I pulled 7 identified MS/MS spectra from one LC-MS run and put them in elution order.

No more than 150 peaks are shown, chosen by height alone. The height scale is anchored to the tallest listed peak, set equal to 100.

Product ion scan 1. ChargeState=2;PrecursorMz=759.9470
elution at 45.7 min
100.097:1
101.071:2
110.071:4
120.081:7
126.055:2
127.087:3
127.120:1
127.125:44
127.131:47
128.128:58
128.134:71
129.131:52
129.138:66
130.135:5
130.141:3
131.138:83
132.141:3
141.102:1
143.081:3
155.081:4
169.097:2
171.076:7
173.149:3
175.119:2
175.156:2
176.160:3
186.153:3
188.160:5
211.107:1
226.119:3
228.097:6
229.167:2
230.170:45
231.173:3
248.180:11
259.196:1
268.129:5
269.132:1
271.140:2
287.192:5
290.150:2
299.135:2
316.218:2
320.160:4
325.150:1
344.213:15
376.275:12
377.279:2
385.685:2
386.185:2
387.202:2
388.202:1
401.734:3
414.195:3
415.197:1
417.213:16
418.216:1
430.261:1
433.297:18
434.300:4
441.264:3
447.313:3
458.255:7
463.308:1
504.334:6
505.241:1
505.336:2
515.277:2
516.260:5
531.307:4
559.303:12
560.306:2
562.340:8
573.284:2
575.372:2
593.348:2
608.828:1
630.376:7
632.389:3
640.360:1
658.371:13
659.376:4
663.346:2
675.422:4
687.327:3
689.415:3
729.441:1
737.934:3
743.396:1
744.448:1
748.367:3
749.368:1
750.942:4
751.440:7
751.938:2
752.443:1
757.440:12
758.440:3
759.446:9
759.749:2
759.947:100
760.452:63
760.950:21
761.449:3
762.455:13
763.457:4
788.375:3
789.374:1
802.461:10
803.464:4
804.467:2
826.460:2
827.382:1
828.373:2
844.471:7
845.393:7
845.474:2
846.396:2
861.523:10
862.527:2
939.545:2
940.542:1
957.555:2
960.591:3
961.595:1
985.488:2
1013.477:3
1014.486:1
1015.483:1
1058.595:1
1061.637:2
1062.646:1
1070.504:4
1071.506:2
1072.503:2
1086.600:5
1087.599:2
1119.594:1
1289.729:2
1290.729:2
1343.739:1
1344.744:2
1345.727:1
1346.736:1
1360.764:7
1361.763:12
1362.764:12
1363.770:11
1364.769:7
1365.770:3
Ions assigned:
376.28	y1
433.30	y2
562.34	y3
675.42	y4
762.46	y5
861.52	y6
960.59	y7
1061.64	y8
287.19	b1
344.21	b2
458.26	b3
559.30	b4
658.37	b5
757.44	b6
844.47	b7
957.56	b8
1086.60	b9
744.45	y5-H2O
640.36	b5-H2O
826.46	b7-H2O
939.55	b8-H2O
259.20	a1
316.22	a2
430.26	a3
531.31	a4
630.38	a5
729.44	a6
750.94	precursor-H2O++
751.44	precursor-NH3++
759.95	precursor++
230.17	intact tag
127.12	reporter ion
127.13	reporter ion
127.13	reporter ion
128.13	reporter ion
128.13	reporter ion
129.13	reporter ion
129.14	reporter ion
130.14	reporter ion
130.14	reporter ion
131.14	reporter ion
132.14	reporter ion 13C
231.17	intact tag 13C
377.28	y1 13C
434.30	y2 13C
560.31	b4 13C
659.38	b5 13C
751.94	precursor-NH3++ 13C
752.44	precursor-NH3++ 13C2
758.44	b6 13C
760.45	precursor++ 13C
760.95	precursor++ 13C2
761.45	precursor++ 13C3
763.46	y5 13C
845.47	b7 13C
862.53	y6 13C
940.54	b8-H2O 13C
961.60	y7 13C
1062.65	y8 13C
1087.60	b9 13C
Leading candidate: [TMT6plex]-GGNTVVSLEGK[TMT6plex], confident
Protein match: Cofilin 1 (CFL2, A0A669DCD8)
Species: Oreochromis niloticus
Specificity: one end was not made by the enzyme

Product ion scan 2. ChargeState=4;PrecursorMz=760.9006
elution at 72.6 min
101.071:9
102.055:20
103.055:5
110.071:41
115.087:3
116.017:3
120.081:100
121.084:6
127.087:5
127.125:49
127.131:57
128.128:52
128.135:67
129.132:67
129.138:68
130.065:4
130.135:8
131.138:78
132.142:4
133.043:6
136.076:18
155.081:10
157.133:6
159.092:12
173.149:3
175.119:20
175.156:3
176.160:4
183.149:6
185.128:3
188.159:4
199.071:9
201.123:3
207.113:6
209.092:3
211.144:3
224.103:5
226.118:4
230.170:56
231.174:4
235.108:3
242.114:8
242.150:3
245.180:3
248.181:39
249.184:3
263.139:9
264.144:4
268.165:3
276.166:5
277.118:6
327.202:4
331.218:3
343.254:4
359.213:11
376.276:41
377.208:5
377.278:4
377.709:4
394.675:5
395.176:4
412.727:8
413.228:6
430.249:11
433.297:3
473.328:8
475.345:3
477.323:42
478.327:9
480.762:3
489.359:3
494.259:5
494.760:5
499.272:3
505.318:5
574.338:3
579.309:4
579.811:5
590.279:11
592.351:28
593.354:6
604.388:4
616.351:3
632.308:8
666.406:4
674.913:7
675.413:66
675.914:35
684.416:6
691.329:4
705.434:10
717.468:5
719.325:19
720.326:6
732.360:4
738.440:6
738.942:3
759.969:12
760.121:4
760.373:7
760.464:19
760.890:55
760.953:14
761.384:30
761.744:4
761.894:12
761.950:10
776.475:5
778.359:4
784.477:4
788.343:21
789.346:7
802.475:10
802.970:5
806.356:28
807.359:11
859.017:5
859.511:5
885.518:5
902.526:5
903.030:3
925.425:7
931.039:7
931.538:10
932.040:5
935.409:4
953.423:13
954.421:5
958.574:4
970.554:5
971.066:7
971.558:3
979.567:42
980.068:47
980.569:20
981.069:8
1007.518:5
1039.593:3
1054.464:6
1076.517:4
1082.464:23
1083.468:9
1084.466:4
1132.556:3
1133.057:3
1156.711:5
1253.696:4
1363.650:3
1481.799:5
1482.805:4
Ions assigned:
376.28	y1
477.32	y2
592.35	y3
705.43	y4
776.48	y5
1156.71	y9
738.44	y11++
802.48	y12++
859.02	y13++
902.53	y14++
931.04	y15++
979.57	y16++
359.21	b1
430.25	b2
590.28	b3
719.33	b4
806.36	b5
953.42	b6
1082.46	b7
1132.56	b18++
574.34	y3-H2O
970.55	y16-H2O++
788.34	b5-H2O
935.41	b6-H2O
331.22	a1
691.33	a4
778.36	a5
925.43	a6
1054.46	a7
127.09	int PG-CO
155.08	int PG
157.13	int IA-CO
183.15	int PI-CO
185.13	int IA
201.12	int SI
207.11	int SF-CO
211.14	int PI
224.10	int PGS-H2O
235.11	int SF
242.11	int PGS
242.15	int IQ
268.17	int PIG
277.12	int FE
101.07	immonium Q
102.06	immonium E
120.08	immonium F
133.04	immonium C(cam)
136.08	immonium Y
230.17	intact tag
127.13	reporter ion
127.13	reporter ion
128.13	reporter ion
128.14	reporter ion
129.13	reporter ion
129.14	reporter ion
130.14	reporter ion
131.14	reporter ion
121.08	immonium F 13C
132.14	reporter ion 13C
231.17	intact tag 13C
377.28	y1 13C
478.33	y2 13C
593.35	y3 13C
720.33	b4 13C
738.94	y11++ 13C
789.35	b5-H2O 13C
802.97	y12++ 13C
807.36	b5 13C
859.51	y13++ 13C
903.03	y14++ 13C
931.54	y15++ 13C
932.04	y15++ 13C2
954.42	b6 13C
980.07	y16++ 13C
980.57	y16++ 13C2
981.07	y16++ 13C3
1083.47	b7 13C
1084.47	b7 13C2
1133.06	b18++ 13C
Leading candidate: [TMT6plex]-EAC[Carbamidomethyl]ESFEPGSIQYRPIGIALDTK[TMT6plex] picked at isotope +1, confident
Protein match: Pyruvate kinase (PKM, A0A669EHI4)
Species: Oreochromis niloticus

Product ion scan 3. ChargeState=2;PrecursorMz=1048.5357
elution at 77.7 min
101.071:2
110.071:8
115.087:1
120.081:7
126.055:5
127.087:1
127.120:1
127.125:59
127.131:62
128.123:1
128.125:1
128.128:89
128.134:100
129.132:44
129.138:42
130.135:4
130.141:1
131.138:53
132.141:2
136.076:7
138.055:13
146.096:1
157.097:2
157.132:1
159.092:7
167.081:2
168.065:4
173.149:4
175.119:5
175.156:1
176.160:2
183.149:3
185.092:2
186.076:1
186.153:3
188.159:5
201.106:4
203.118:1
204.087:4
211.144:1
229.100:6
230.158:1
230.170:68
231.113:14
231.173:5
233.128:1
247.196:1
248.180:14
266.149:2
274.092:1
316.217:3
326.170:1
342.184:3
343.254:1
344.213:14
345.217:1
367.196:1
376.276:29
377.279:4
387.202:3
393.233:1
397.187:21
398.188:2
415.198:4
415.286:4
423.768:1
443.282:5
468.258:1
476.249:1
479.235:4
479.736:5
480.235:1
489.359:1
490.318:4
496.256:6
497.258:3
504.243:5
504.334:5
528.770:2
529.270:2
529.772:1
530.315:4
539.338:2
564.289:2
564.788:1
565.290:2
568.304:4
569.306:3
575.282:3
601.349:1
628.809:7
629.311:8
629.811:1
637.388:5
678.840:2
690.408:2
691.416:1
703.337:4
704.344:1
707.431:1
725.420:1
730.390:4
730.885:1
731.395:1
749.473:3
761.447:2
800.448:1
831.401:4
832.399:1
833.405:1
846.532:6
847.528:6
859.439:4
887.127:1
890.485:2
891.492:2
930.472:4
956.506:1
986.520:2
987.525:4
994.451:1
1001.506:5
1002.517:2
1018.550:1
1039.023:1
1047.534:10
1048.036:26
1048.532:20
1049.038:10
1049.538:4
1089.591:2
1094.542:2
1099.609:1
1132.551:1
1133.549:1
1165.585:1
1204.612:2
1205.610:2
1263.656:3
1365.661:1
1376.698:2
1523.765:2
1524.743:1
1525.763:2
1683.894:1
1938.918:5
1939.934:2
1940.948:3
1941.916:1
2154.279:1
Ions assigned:
376.28	y1
490.32	y2
637.39	y3
800.45	y4
1094.54	y6
1165.59	y7
1365.66	y9
344.21	b1
443.28	b2
530.32	b3
601.35	b4
730.39	b5
859.44	b6
930.47	b7
1001.51	b8
1132.55	b9
316.22	a1
415.29	a2
1039.02	precursor-H2O++
1048.04	precursor++
120.08	immonium F
136.08	immonium Y
230.17	intact tag
127.12	reporter ion
127.13	reporter ion
127.13	reporter ion
128.12	reporter ion
128.13	reporter ion
128.13	reporter ion
128.13	reporter ion
129.13	reporter ion
129.14	reporter ion
130.14	reporter ion
130.14	reporter ion
131.14	reporter ion
132.14	reporter ion 13C
231.17	intact tag 13C
345.22	b1 13C
377.28	y1 13C
731.40	b5 13C
1002.52	b8 13C
1048.53	precursor++ 13C
1049.04	precursor++ 13C2
1049.54	precursor++ 13C3
1133.55	b9 13C
Leading candidate: [TMT6plex]-NVSAEEAAMYYFNK[TMT6plex] picked at isotope +1, confident
Protein match: peptidyl-tRNA hydrolase (si:dkey-19e4.5, A0A669ESI1)
Species: Oreochromis niloticus

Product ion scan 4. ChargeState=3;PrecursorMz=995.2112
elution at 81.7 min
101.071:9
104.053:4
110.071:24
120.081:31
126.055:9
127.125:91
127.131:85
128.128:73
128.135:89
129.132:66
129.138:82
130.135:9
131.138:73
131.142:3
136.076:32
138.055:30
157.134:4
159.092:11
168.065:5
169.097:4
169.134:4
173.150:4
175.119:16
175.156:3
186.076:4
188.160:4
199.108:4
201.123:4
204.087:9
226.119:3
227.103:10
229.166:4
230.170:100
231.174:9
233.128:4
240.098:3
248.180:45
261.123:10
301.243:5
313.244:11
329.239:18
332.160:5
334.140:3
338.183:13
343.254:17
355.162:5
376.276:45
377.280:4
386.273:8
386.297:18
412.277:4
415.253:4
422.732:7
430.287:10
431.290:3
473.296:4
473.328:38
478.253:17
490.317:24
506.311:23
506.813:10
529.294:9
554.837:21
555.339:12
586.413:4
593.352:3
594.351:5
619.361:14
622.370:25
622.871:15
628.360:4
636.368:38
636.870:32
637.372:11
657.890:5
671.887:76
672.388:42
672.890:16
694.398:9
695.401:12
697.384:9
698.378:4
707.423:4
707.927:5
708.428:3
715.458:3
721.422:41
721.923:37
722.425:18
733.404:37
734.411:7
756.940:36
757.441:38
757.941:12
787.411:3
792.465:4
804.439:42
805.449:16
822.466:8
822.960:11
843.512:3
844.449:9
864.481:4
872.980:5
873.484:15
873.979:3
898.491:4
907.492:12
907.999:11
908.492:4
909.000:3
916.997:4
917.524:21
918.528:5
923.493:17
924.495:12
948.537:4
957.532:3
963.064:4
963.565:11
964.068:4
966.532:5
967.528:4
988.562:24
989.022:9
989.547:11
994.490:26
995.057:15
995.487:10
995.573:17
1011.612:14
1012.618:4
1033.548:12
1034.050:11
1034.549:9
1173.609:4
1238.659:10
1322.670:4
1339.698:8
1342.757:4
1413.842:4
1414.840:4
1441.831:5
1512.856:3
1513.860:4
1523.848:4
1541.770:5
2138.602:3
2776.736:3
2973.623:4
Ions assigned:
376.28	y1
490.32	y2
619.36	y3
733.40	y4
804.44	y5
917.52	y6
988.56	y7
1238.66	y9
1339.70	y10
1541.77	y12
386.27	b1
1011.61	b7
506.31	b7++
554.84	b8++
636.37	b9++
1342.76	b10
671.89	b10++
1441.83	b11
721.42	b11++
1512.86	b12
756.94	b12++
822.47	b13++
872.98	b14++
1033.55	b17++
473.30	y2-NH3
787.41	y5-NH3
1322.67	y10-NH3
907.49	b15-H2O++
989.02	b16-H2O++
1413.84	a11
201.12	int SL
233.13	int PY-CO
261.12	int PY
332.16	int PYA
104.05	immonium M
136.08	immonium Y
230.17	intact tag
127.13	reporter ion
127.13	reporter ion
128.13	reporter ion
128.14	reporter ion
129.13	reporter ion
129.14	reporter ion
130.14	reporter ion
131.14	reporter ion
131.14	reporter ion
231.17	intact tag 13C
377.28	y1 13C
506.81	b7++ 13C
555.34	b8++ 13C
636.87	b9++ 13C
637.37	b9++ 13C2
672.39	b10++ 13C
672.89	b10++ 13C2
721.92	b11++ 13C
722.43	b11++ 13C2
734.41	y4 13C
757.44	b12++ 13C
757.94	b12++ 13C2
805.45	y5 13C
873.48	b14++ 13C
873.98	b14++ 13C2
908.00	b15-H2O++ 13C
908.49	b15-H2O++ 13C2
909.00	b15-H2O++ 13C3
918.53	y6 13C
1012.62	b7 13C
1034.05	b17++ 13C
1034.55	b17++ 13C2
1414.84	a11 13C
1513.86	b12 13C
Leading candidate: [TMT6plex]-RLPSLTNPYAVAMTSYALANENK[TMT6plex] picked at isotope +1, confident

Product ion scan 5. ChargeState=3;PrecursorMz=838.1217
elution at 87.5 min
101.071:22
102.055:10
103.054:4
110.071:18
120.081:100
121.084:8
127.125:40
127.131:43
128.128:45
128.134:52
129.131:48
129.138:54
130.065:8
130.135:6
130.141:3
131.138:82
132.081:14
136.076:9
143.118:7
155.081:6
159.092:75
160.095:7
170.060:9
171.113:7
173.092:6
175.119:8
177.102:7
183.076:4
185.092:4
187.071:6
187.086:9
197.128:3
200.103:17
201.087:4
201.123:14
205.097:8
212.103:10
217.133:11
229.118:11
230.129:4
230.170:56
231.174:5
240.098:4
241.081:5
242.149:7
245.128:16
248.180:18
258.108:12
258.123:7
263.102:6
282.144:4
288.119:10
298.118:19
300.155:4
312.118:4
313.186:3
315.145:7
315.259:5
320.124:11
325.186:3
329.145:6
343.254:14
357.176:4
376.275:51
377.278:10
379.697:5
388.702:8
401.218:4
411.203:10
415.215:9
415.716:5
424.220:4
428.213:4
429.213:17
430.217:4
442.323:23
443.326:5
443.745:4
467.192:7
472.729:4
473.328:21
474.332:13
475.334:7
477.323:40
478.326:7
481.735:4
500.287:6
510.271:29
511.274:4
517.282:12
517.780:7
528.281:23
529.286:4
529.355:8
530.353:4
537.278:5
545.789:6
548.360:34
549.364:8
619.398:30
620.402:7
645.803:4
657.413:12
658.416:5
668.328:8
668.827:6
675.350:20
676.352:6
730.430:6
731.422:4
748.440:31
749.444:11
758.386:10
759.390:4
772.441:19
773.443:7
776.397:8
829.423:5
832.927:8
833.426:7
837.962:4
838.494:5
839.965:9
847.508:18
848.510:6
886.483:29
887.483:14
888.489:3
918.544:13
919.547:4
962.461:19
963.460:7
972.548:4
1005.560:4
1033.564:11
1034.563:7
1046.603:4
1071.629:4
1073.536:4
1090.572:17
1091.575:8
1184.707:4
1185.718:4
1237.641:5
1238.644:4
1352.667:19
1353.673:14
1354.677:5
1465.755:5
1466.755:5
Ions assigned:
376.28	y1
477.32	y2
548.36	y3
619.40	y4
748.44	y5
847.51	y6
918.54	y7
1046.60	y8
343.25	b1
442.32	b2
529.36	b3
657.41	b4
772.44	b5
886.48	b6
1090.57	b8
1237.64	b9
1352.67	b10
1465.76	b11
530.35	y3-H2O
730.43	y5-H2O
315.26	a1
282.14	int AVE-H2O
300.16	int AVE
313.19	int LQA
320.12	int GFD
357.18	int DLQ
428.21	int DLQA
467.19	int FGFD
101.07	immonium Q
102.06	immonium E
120.08	immonium F
230.17	intact tag
127.13	reporter ion
127.13	reporter ion
128.13	reporter ion
128.13	reporter ion
129.13	reporter ion
129.14	reporter ion
130.14	reporter ion
130.14	reporter ion
131.14	reporter ion
121.08	immonium F 13C
231.17	intact tag 13C
377.28	y1 13C
443.33	b2 13C
478.33	y2 13C
549.36	y3 13C
620.40	y4 13C
658.42	b4 13C
749.44	y5 13C
773.44	b5 13C
848.51	y6 13C
887.48	b6 13C
888.49	b6 13C2
919.55	y7 13C
1091.58	b8 13C
1238.64	b9 13C
1353.67	b10 13C
1354.68	b10 13C2
1466.76	b11 13C
Leading candidate: [TMT6plex]-LVSQDNFGFDLQAVEAATK[TMT6plex] picked at isotope +1, confident
Protein match: Spectrin beta chain (SPTBN1, I3KE46)
Species: Oreochromis niloticus

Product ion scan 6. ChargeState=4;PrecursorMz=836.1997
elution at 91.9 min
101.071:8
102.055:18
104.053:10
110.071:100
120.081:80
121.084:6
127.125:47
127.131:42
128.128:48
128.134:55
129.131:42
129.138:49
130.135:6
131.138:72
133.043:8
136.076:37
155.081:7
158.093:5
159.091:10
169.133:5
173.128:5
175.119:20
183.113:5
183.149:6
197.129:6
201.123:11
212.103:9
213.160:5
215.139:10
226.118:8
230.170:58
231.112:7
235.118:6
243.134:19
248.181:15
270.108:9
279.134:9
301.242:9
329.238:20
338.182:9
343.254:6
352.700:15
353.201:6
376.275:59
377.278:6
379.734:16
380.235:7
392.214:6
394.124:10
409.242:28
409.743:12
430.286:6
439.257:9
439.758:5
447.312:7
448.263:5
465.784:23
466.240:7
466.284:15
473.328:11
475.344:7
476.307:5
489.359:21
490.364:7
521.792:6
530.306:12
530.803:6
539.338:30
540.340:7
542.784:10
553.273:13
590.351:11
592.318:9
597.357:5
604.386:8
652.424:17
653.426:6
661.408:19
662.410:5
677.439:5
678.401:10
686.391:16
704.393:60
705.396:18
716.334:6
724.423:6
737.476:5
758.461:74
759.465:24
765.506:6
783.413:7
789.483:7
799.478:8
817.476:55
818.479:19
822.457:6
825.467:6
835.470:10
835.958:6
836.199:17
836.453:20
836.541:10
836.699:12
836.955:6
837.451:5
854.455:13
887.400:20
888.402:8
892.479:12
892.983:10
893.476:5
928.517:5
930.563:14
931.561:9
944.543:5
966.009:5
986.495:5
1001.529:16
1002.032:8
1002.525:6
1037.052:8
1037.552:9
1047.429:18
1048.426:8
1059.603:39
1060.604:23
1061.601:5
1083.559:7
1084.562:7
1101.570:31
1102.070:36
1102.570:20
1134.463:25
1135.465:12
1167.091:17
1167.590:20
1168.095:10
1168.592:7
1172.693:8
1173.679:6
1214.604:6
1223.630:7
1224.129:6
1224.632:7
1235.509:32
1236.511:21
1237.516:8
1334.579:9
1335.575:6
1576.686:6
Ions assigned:
376.28	y1
489.36	y2
604.39	y3
661.41	y4
758.46	y5
379.73	y5++
448.26	y6++
329.24	b1
678.40	b4
825.47	b5
1083.56	b7
892.48	b11++
966.01	b12++
1001.53	b13++
1037.05	b14++
1101.57	b15++
1167.09	b16++
1223.63	b17++
439.26	y6-H2O++
301.24	a1
270.11	int PGD
102.06	immonium E
104.05	immonium M
110.07	immonium H
120.08	immonium F
136.08	immonium Y
230.17	intact tag
127.13	reporter ion
127.13	reporter ion
128.13	reporter ion
128.13	reporter ion
129.13	reporter ion
129.14	reporter ion
130.14	reporter ion
131.14	reporter ion
121.08	immonium F 13C
377.28	y1 13C
380.24	y5++ 13C
439.76	y6-H2O++ 13C
490.36	y2 13C
662.41	y4 13C
759.47	y5 13C
892.98	b11++ 13C
1002.03	b13++ 13C
1002.53	b13++ 13C2
1037.55	b14++ 13C
1084.56	b7 13C
1102.07	b15++ 13C
1102.57	b15++ 13C2
1167.59	b16++ 13C
1168.10	b16++ 13C2
1168.59	b16++ 13C3
1224.13	b17++ 13C
1224.63	b17++ 13C2
Leading candidate: [TMT6plex]-VYSVFEEVEK[TMT6plex]DFAAEMIHPGDLK[TMT6plex] picked at isotope +1, confident
Protein match: Tyrosine--tRNA ligase (YARS1, I3KE30)
Species: Oreochromis niloticus

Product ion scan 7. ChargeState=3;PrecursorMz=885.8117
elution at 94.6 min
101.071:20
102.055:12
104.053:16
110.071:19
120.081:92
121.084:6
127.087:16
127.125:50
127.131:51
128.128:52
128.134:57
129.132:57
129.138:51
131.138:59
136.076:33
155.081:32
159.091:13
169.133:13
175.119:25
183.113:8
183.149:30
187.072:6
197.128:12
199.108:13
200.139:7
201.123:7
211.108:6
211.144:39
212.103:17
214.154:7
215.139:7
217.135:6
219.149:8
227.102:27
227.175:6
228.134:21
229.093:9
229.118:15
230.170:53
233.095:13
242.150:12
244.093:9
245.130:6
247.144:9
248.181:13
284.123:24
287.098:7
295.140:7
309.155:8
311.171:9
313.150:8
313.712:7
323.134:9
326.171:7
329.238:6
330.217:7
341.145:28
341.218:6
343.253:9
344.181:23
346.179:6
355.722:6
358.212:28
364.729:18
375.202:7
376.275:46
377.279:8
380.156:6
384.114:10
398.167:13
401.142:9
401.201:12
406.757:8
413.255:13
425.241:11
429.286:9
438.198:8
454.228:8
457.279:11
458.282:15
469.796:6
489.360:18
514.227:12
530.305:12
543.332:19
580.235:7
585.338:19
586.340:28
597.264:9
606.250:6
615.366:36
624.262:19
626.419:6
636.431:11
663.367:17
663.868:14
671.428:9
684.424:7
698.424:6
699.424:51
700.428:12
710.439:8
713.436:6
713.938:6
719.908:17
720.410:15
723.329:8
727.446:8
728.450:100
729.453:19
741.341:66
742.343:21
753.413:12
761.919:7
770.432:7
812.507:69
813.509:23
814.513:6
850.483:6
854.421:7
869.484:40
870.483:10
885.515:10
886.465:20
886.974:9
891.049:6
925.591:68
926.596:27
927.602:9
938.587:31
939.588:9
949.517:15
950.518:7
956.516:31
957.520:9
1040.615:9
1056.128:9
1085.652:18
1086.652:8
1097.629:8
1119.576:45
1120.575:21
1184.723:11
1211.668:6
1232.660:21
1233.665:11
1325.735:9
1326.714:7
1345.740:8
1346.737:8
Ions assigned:
344.18	y3
401.20	y4
741.34	y8
854.42	y9
343.25	b1
458.28	b2
586.34	b3
699.42	b4
812.51	b5
925.59	b6
1040.62	b7
1097.63	b8
1211.67	b9
1325.74	b10
229.12	y2-H2O
326.17	y3-H2O
723.33	y8-H2O
671.43	a4
212.10	int PGG
244.09	int GGE
284.12	int EGP
287.10	int N[Deamidated]GN
341.15	int PGGE
398.17	int PGGEG
401.14	int N[Deamidated]GNN
101.07	immonium Q
102.06	immonium E
104.05	immonium M
230.17	intact tag
127.13	reporter ion
127.13	reporter ion
128.13	reporter ion
128.13	reporter ion
129.13	reporter ion
129.14	reporter ion
131.14	reporter ion
700.43	b4 13C
742.34	y8 13C
813.51	b5 13C
814.51	b5 13C2
926.60	b6 13C
927.60	b6 13C2
Leading candidate: [TMT6plex]-LDQILLN[Deamidated]GNNITM[Oxidation]LIPGGEGPEV picked at isotope +2, fairly confident
Protein match: U6 snRNA-associated Sm-like protein LSm5 (LSM5, A0A669F4J8)
Species: Oreochromis niloticus

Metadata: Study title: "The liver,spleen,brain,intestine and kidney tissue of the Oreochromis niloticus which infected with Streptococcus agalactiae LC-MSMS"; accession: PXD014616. Sample origin: Oreochromis niloticus niloticus. Recorded for this sample: fraction: 10. For digestion, trypsin was used. Acquired on Q Exactive with HCD.